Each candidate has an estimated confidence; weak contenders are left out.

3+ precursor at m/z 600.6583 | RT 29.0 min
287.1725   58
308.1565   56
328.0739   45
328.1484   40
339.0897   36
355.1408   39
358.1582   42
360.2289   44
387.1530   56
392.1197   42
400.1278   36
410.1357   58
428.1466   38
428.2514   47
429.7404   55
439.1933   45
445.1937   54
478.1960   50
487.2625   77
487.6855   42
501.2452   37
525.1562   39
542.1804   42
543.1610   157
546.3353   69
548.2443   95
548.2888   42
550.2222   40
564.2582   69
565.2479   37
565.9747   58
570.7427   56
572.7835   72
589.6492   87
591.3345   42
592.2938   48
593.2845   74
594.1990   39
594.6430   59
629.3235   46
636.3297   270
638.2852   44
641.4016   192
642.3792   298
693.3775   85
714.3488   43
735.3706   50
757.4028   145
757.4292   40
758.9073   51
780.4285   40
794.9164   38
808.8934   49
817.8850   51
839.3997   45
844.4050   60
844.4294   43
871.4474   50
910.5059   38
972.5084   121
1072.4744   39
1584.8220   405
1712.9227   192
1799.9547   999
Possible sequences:
#1 SKAEIDAINSPKEEIR (90%)
Modified residues: none | Formula: C76H130N22O28 | Error: +5.9 ppm | Intensity explained: 41% | Bonds covered: 6 of 15 | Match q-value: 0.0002 | Observed mass: 1798.953 Da | Order not shown by the fragments: E4-I5, D6-I8, S10-R16
Annotation:
287.1725 b3
429.7404 y7++
594.6430 p-H2O+++
636.3297 y11++
757.4028 y13++
972.5084 y8
1584.8220 y14
1712.9227 y15
1799.9547 p

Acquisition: Material from Flavobacterium johnsoniae was analysed. Conditions of this sample: medium: CYE medium. The proteins were cleaved with trypsin. The instrument used was timsTOF Pro.